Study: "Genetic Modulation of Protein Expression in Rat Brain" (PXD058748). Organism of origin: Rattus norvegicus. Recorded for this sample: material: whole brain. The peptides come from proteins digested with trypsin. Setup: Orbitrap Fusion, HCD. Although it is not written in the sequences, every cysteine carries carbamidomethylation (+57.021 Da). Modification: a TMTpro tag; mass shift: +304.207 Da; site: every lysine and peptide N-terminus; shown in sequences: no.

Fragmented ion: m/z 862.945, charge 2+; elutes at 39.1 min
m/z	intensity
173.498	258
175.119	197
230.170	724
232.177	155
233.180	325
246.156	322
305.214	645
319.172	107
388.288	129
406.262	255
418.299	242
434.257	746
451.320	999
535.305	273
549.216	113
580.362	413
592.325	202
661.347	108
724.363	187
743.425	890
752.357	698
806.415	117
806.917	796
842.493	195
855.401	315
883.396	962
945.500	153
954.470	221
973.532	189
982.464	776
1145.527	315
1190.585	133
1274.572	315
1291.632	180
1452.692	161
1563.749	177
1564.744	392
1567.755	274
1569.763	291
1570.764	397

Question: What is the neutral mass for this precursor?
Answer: From (m/z − 1.00728) × 2 we get 1723.875 Da.

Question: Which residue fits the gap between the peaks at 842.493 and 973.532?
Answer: The match is methionine (M): gap 131.039, residue mass 131.040.

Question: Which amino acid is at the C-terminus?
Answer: Residue: lysine (K).

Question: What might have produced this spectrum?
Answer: ETGCMVYEK [0.99]

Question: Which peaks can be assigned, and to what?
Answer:
y1 451.32
y2 580.36
y3 743.43
y4 842.49
y5 973.53
y7 1190.59
y8 1291.63
b1 434.26
b2 535.31
b3 592.33
b4 752.36
b5 883.40
b6 982.46
b7 1145.53
b8 1274.57
a1 406.26
a4 724.36
a5 855.40
a6 954.47
whole tag 305.21